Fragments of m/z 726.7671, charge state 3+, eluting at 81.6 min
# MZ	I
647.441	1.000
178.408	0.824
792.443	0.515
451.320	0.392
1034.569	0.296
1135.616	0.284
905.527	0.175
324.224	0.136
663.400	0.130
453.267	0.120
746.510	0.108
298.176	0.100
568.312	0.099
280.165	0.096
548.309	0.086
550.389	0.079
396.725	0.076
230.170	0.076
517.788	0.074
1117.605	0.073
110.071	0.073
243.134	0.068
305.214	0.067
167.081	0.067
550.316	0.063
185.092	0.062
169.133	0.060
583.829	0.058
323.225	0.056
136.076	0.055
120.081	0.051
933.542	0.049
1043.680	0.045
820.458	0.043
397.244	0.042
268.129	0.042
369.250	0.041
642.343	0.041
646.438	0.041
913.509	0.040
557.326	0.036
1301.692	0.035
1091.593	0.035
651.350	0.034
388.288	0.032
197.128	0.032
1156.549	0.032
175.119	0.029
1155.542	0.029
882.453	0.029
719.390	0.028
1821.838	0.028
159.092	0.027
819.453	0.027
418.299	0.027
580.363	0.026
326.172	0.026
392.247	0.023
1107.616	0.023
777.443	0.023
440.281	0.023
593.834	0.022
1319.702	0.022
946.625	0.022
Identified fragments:
ion	m/z
internal PS-H2O	167.081
internal VP-CO	169.133
internal PS	185.092
internal VP	197.128
internal LE	243.134
internal PSL-H2O	280.165
internal PSL	298.176
intact tag	305.214
y3^2	324.224
b1	392.247
internal PSLV	397.244
y1	451.320
b3	550.316
y2	550.389
y3	647.441
b4	663.400
y4	746.510
b5	792.443
b6	905.527
y6	946.625
b7	1034.569
y7	1043.680
a8	1107.616
b8-H2O	1117.605
b8	1135.616
b10-H2O	1301.692
b10	1319.702
Candidates, best first:
#1 (+304.21)-STGLELETPSLVPVK(+304.21) (prob. 0.99)
PTMs: a TMTpro tag on the N-terminus and a TMTpro tag on K15 | Share of listed intensity explained: 62% | Bonds covered: 13 of 14 | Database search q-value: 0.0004 | Taxon: Homo sapiens

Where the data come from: The sample was obtained from Homo sapiens. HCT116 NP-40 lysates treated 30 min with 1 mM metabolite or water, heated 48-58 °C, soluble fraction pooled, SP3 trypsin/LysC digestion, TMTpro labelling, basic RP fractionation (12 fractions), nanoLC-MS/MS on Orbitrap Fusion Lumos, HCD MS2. Experimental condition: strain: HCT116; material: cell lysate; extract: soluble fraction after 48-58 °C heat gradient; multiplexed treatments: water control, O-acetyl-ADP-ribose, ADP-ribose, nicotinamide, NAD, AMP (1 mM each). Proteolytic enzyme: trypsin. Acquired on Orbitrap Fusion Lumos with HCD.